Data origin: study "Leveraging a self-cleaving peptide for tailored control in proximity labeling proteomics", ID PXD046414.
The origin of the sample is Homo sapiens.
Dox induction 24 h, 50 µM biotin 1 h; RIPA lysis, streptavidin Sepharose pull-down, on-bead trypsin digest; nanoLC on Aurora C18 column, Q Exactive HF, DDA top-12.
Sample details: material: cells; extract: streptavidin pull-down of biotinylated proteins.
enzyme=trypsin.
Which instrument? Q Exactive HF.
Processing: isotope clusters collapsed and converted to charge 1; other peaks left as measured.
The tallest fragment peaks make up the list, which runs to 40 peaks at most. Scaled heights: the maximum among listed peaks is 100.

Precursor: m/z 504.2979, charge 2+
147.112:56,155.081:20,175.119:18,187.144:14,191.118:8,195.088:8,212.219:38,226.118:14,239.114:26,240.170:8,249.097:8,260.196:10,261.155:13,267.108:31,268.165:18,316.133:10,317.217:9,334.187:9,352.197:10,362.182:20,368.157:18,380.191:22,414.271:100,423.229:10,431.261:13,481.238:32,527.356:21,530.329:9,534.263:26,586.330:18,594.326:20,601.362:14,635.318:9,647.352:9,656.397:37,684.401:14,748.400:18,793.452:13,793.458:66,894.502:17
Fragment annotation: 147.112 (y1+) | 260.196 (y2+) | 317.217 (y3+) | 414.271 (y4+) | 527.356 (y5+) | 656.397 (y6+) | 793.458 (y7+) | 894.502 (y8+) | 352.197 (b3+) | 481.238 (b4+) | 594.326 (b5+) | 748.400 (b7+) | 334.187 (b3-H2O+) | 187.144 (a2+) | 155.081 (internal-PG) | 239.114 (internal-TH) | 249.097 (internal-HE-H2O) | 267.108 (internal-HE) | 268.165 (internal-LPG) | 362.182 (internal-HEL-H2O) | 368.157 (internal-THE) | 380.191 (internal-HEL)
Candidate: LTHELPGIK (99%)
Chemical formula: C46H78N12O13 | Calculated monoisotopic mass: 1006.5811 Da | Precursor error: +0.1 ppm | Backbone bonds with an ion: 8 of 8 | Species: Homo sapiens | Residues the ladder does not order: none